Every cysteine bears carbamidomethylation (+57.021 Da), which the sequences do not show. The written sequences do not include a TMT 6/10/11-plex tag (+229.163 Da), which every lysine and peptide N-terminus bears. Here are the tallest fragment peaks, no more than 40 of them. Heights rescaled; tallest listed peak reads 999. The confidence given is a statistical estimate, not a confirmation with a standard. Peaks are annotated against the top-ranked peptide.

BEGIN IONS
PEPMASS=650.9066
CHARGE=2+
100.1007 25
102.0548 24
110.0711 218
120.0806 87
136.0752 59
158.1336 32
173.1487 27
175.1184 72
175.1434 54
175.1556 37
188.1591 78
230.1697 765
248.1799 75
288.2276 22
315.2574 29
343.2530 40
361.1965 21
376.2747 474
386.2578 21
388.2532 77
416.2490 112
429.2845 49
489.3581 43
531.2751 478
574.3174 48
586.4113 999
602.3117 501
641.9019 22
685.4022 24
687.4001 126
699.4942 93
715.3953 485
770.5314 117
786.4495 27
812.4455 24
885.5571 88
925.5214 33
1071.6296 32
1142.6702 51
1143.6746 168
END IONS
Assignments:
230.1697 intact tag
376.2747 y1
388.2532 a1
416.2490 b1
489.3581 y2
531.2751 b2
574.3174 a3
586.4113 y3
602.3117 b3
641.9019 p-H2O++
687.4001 a4
699.4942 y4
715.3953 b4
770.5314 y5
812.4455 b5
885.5571 y6
Proposed sequence: WDAIPIK (99%)
Modified residues: only the fixed ones | Monoisotopic mass: 1299.7957 Da | Cleavages seen: 6 of 6 | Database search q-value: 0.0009 | Protein's organism: Nematostella vectensis | Observed mass: 1299.799 Da | Order not shown by the fragments: none

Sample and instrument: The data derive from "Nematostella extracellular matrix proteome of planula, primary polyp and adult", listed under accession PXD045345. Sample origin: Nematostella vectensis. Experimental condition: material: decellularized mesoglea (extracellular matrix). Digestion of the proteins employed trypsin. Acquired on Q Exactive.